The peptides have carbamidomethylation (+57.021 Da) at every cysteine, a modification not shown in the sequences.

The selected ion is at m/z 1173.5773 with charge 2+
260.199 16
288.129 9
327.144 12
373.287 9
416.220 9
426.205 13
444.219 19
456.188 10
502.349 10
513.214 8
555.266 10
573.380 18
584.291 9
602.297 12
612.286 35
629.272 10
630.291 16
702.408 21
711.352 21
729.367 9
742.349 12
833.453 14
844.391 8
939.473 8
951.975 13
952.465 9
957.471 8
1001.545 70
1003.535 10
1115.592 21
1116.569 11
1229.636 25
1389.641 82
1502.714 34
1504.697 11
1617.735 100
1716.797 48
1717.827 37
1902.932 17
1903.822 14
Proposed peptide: GVEGTWVDICNNPAMEAEILK (99%)
Mods: only the fixed ones
Protein match: Long-chain-fatty-acid--CoA ligase 4 (ACSL4, O60488)
Measured neutral mass: 2345.140 Da
Residues the ladder does not order: G1-T5, P13-A14, E16-E18, L20-K21
Peak assignments:
mz,ion
1617.735,y14
1389.641,y12
1001.545,y9
1716.797,y15
612.286,b6-H2O
1502.714,y13
1229.636,y11
711.352,b7-H2O
1115.592,y10
702.408,y6
444.219,b5
1902.932,y16
630.291,b6
260.199,y2
833.453,y7
426.205,b5-H2O
951.975,y16++
602.297,a6
729.367,b7
416.220,a5
373.287,y3
957.471,b9
844.391,b8
939.473,b9-H2O

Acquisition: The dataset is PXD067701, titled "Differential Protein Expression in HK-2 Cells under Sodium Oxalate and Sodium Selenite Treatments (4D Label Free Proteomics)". Material from Homo sapiens was analysed. Conditions of this sample: strain: HK-2; material: cells. Protease used: trypsin. The peptide ions were fragmented by HCD; the mass spectrometer was Q Exactive.